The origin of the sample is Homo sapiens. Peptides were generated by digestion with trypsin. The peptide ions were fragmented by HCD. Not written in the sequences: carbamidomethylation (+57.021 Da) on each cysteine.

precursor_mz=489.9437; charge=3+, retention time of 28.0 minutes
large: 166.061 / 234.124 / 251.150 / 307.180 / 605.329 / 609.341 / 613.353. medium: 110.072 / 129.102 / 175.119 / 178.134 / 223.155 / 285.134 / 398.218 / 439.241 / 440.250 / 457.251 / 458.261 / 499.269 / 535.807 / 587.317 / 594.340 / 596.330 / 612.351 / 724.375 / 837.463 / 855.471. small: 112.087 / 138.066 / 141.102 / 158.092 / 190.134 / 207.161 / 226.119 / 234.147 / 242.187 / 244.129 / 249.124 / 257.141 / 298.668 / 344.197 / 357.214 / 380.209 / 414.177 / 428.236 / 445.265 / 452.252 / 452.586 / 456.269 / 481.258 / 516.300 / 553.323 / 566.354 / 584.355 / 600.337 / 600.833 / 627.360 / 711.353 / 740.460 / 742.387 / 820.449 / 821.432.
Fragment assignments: 175.12 (y1); 445.27 (y3); 516.30 (y4); 613.35 (y5); 307.18 (y5^2); 535.81 (y9^2); 609.34 (y10^2); 452.25 (y11^3); 251.15 (b2); 398.22 (b3); 499.27 (b4); 612.35 (b5); 855.47 (b7); 428.24 (b7^2); 158.09 (y1-NH3); 596.33 (y5-NH3); 298.67 (y5-NH3^2); 711.35 (y6-NH3); 600.34 (y10-H2O^2); 600.83 (y10-NH3^2); 380.21 (b3-H2O); 481.26 (b4-H2O); 594.34 (b5-H2O); 837.46 (b7-H2O); 223.16 (a2); 584.36 (a5); 242.19 (int IK); 244.13 (int KD); 249.12 (int FT); 257.14 (int HF-CO); 285.13 (int HF); 357.21 (int IKD); 439.24 (int PANR); 458.26 (int TIKD); 110.07 (immonium H); 112.09 (immonium R-NH3); 452.59 (y11^3 iso1)
Peptide: LHFTIKDPANRR, confident
Monoisotopic mass: 1466.8106 Da | Precursor mass error: -0.9 ppm | Matched intensity: 74% | Bonds covered: 9 of 11 | Protein match: Lysosomal alpha-glucosidase (GAA, P10253) | Position in protein: 179-190 | Organism: Homo sapiens | Stretches of unproven order: K6-D7, N10-R11